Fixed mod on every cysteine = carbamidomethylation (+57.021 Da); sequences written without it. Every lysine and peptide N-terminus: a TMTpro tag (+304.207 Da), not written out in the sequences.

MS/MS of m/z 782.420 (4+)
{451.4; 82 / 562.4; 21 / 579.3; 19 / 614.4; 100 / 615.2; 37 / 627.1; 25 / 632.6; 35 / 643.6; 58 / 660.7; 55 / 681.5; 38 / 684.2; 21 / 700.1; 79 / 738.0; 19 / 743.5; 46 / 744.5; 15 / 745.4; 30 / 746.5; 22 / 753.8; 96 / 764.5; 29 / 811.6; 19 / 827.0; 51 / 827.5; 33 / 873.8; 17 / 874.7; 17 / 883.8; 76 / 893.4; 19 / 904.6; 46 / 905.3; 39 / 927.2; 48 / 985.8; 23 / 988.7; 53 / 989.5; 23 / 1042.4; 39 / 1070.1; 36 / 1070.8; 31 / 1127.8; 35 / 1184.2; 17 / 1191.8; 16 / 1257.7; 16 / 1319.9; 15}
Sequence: TLLLQDPAYWFLSDESSLEYK
Reliability: 0.99
Molecular formula: C134[13C]14H222N26[15N]4O43
Calculated mass: 3125.6458 Da
Bonds covered: 13 of 20
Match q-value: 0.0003
Protein match: SURP and G-patch domain-containing protein 2 (Sugp2, Q8CH09)
Location: 591-611
Organism: Mus musculus
Order not fixed by the main ion series: T1-L3, P7-A8, D14-L18
Interpreted peaks: y(1) 451.4, y(2) 614.4, y(2) iso1 615.2, b(3) 632.6, y(9)++ 681.5, y(10)++ 738.0, y(3) 743.5, y(3) iso1 744.5, b(4) 745.4, b(10)++ 753.8, y(11)++ 811.6, b(11)++ 827.0, b(5) 873.8, b(12)-H2O++ 874.7, b(12)++ 883.8, y(12)++ 904.6, b(13)++ 927.2, y(13)++ 985.8, b(6) 988.7, b(6) iso1 989.5, y(15)++ 1070.1, y(16)++ 1127.8, y(17)++ 1191.8, b(9) 1319.9

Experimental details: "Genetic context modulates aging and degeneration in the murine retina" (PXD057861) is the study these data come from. Sample species: Mus musculus. The sample: material: retina; mixed conditions: nine mouse strains at 4, 12 and 18 months, both sexes, plus pooled carrier channel. Protease for the digest: trypsin. Recorded with CID fragmentation (instrument: Orbitrap Eclipse). The fragment scans are low resolution (about ±0.5 m/z).